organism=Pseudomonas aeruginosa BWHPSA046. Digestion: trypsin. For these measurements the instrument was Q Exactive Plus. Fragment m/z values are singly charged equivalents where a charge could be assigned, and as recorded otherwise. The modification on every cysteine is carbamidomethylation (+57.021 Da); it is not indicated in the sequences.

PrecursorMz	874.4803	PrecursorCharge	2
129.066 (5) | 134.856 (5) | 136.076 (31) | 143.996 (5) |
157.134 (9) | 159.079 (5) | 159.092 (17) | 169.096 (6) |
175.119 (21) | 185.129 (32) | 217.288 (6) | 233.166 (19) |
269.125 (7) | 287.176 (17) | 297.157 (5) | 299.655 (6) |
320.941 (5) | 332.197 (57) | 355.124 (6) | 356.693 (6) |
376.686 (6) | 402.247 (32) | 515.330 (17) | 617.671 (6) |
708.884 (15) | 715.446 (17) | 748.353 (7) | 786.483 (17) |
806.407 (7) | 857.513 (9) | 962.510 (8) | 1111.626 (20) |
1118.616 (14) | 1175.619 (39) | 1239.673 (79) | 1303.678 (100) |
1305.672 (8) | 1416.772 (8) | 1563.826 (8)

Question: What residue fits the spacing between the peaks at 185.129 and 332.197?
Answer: Here the gap is 147.068, a match for phenylalanine (F) with its residue mass of 147.068.

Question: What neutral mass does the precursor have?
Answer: 1746.946 Da, where the mass equals 2 times (m/z − 1.00728).

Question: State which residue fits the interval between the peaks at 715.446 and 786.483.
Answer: A difference of 71.037 is observed; it matches alanine (A), residue mass 71.037.

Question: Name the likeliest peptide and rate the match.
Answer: {"IAFIGAGNM(+15.99)AASLIGGLR": 0.99}

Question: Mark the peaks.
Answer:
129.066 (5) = internal-GA | 134.856 (5) = ? | 136.076 (31) = ? | 143.996 (5) = ? |
157.134 (9) = a2 | 159.079 (5) = ? | 159.092 (17) = ? | 169.096 (6) = ? |
175.119 (21) = y1 | 185.129 (32) = b2 | 217.288 (6) = ? | 233.166 (19) = ? |
269.125 (7) = ? | 287.176 (17) = ? | 297.157 (5) = ? | 299.655 (6) = ? |
320.941 (5) = ? | 332.197 (57) = b3 | 355.124 (6) = ? | 356.693 (6) = ? |
376.686 (6) = ? | 402.247 (32) = y4 | 515.330 (17) = y5 | 617.671 (6) = ? |
708.884 (15) = y15++ | 715.446 (17) = y7 | 748.353 (7) = ? | 786.483 (17) = y8 |
806.407 (7) = ? | 857.513 (9) = y9 | 962.510 (8) = ? | 1111.626 (20) = y12-CH4SO |
1118.616 (14) = ? | 1175.619 (39) = y12 | 1239.673 (79) = y14-CH4SO | 1303.678 (100) = y14 |
1305.672 (8) = ? | 1416.772 (8) = y15 | 1563.826 (8) = y16

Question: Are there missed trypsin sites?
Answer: Missed cleavages: none.

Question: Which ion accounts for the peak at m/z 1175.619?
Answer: m/z 1175.619 is due to y12, that is, the last 12 residues (GNMAASLIGGLR), charge 1+.

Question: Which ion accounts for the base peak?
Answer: The ion y14 accounts for m/z 1303.678: the last 14 residues (GAGNMAASLIGGLR), charge 1+.